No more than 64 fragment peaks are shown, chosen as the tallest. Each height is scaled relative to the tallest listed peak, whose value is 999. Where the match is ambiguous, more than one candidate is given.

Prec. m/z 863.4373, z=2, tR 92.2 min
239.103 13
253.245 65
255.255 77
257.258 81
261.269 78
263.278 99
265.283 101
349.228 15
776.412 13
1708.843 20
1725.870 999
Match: (+304.21)-QEVDQELSNGFR
Confidence: 0.60
What each peak is: 776.41: b4; 1725.87: precursor

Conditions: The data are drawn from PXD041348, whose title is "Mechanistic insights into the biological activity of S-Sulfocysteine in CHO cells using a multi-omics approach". The sample is from Cricetulus griseus. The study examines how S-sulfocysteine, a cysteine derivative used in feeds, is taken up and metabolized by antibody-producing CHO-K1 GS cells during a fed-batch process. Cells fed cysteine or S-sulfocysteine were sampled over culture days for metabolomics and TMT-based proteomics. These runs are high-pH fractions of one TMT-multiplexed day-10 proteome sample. The sample: run type: fraction series; strain: CHO-K1 GS; material: cells; extract: tryptic peptides, high pH reversed-phase fraction; fraction: fraction 1. Enzymatic digestion was performed using trypsin. MS used: timsTOF Pro.